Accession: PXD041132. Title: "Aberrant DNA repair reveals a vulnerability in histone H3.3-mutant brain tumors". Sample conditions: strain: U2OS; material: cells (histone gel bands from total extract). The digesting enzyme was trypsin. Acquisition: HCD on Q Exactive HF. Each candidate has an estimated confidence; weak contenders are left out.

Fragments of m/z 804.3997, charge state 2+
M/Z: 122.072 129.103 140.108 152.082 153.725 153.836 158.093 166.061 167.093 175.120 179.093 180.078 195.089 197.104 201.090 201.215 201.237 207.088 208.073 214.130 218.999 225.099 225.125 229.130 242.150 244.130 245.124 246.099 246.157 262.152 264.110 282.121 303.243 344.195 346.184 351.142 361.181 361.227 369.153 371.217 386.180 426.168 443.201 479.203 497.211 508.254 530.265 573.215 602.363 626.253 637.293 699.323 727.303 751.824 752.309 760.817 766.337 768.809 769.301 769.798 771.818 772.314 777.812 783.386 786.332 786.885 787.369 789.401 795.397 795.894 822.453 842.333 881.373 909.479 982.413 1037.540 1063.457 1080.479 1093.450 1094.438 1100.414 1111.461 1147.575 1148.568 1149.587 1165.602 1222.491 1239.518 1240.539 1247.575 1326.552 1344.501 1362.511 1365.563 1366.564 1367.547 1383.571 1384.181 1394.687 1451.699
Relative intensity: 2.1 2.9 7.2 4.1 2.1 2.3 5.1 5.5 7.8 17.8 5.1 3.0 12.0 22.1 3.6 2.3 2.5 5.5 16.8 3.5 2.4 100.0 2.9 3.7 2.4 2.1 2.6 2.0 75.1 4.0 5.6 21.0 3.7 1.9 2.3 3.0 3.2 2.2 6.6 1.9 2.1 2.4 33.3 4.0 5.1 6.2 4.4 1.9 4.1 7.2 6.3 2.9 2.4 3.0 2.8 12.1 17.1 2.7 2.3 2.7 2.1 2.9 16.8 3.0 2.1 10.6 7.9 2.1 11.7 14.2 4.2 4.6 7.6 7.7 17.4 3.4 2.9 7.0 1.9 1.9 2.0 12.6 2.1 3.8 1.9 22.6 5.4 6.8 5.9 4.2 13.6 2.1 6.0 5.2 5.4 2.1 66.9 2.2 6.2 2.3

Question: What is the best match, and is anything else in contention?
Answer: GRGGDQQSGYGK(prop)VSR
Match confidence: good, 90%

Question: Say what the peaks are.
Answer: 158.093: y(1)-17, 175.120: y(1), 197.104: b(2)-17, 214.130: b(2), 245.124: y(2)-17, 262.152: y(2), 344.195: y(3)-17, 386.180: internal RGGD, 443.201: b(5), 602.363: y(5), 699.323: b(7), 795.397: precursor-18(2+), 795.894: precursor-17(2+), 822.453: y(7), 909.479: y(8), 1037.540: y(9), 1063.457: b(11), 1147.575: y(10)-18, 1148.568: y(10)-17, 1165.602: y(10), 1247.575: b(12)

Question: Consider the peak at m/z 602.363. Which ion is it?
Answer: The ion y(5) gives the peak at m/z 602.363; it corresponds to the last 5 residues (GKVSR), charge 1+.

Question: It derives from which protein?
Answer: Isoform 3 of Heterogeneous nuclear ribonucleoprotein D0 (HNRNPD, Q14103-3), residues 281 to 295.

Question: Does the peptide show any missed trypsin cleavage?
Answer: Cleavage was missed after R2, for a total of 1.